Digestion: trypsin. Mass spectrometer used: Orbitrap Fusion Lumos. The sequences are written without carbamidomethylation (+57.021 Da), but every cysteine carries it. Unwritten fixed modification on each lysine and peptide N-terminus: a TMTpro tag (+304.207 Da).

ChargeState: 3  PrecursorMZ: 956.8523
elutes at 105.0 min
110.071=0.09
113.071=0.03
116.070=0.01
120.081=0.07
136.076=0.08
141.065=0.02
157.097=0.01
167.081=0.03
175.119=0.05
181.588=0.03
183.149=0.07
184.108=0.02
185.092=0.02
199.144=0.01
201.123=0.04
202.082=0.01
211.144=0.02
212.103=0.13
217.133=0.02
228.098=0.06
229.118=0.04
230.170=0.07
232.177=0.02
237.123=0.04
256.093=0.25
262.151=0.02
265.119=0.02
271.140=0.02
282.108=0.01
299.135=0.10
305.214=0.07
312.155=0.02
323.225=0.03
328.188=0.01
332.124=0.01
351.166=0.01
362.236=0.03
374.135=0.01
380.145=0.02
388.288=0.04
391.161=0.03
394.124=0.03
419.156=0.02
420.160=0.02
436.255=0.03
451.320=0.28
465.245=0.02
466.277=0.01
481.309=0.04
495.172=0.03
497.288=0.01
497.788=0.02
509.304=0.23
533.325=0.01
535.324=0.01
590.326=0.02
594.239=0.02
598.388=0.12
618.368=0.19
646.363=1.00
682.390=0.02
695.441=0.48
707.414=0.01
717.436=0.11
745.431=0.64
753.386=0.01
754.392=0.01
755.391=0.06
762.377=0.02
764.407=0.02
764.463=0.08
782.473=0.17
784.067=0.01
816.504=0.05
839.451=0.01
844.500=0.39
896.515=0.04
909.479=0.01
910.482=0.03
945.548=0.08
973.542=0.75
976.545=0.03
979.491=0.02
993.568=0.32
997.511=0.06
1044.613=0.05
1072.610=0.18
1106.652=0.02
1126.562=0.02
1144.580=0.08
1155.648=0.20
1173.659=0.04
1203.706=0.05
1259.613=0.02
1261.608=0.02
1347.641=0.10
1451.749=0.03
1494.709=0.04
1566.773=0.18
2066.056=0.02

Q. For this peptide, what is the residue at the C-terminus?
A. K, lysine.

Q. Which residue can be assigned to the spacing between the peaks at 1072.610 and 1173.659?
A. It works out to 101.049, which fits threonine (T) (residue mass 101.048).

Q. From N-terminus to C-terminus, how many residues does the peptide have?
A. Its length is 20 residues.

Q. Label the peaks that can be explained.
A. 646.363 is b3, 973.542 is b6, 745.431 is b4, 695.441 is y3, 844.500 is b5, 993.568 is y6, 451.320 is y1, 509.304 is b2, 1155.648 is b8-H2O, 618.368 is a3, 1072.610 is b7, 1566.773 is b11, 782.473 is y4, 212.103 is internal PN, 598.388 is y2, 717.436 is a4, 299.135 is internal PNS, 110.071 is imm. H, 764.463 is y4-H2O, 136.076 is imm. Y, 945.548 is a6, 120.081 is imm. F, 305.214 is intact tag, 183.149 is internal PI-CO, 816.504 is a5, 1203.706 is y8, 1044.613 is a7, 896.515 is y5, 229.118 is internal VE, 481.309 is a2, 1173.659 is b8, 201.123 is internal VT, 237.123 is internal TY-CO, 1451.749 is b10, 976.545 is y6-NH3, 167.081 is internal SP-H2O, 495.172 is internal TYDD, 362.236 is b1, 394.124 is internal YDD, 265.119 is internal TY, 312.155 is internal DVP, 465.245 is internal HVVE, 184.108 is internal PN-CO, 211.144 is internal PI, 1106.652 is y7, 380.145 is internal TYD, 185.092 is internal SP, 497.288 is y6^2, 202.082 is internal NS, 157.097 is internal SP-CO, 839.451 is y12-H2O^2, 328.188 is internal VVE, 199.144 is internal VV

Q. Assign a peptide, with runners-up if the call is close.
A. {"GFHVVEVTYDDVPIPNSPFK": "confident, 99%"}